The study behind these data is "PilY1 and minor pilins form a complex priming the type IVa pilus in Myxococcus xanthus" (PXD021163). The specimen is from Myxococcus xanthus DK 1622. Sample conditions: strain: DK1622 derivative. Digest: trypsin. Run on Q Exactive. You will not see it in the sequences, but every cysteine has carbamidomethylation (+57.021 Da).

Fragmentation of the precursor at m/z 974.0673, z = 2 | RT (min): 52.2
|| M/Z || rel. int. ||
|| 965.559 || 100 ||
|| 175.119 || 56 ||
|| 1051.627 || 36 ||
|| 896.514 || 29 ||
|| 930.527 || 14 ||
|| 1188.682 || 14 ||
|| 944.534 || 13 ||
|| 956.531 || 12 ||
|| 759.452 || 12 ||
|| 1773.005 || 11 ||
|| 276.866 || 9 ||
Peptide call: RVVAYAVHPILSGPAIQR
Assignment confidence: 60%
Identified fragments: 965.559 is parent-NH3++, 175.119 is y1+, 1051.627 is y10+, 896.514 is b8+, 1188.682 is y11+, 759.452 is b7+, 1773.005 is b17+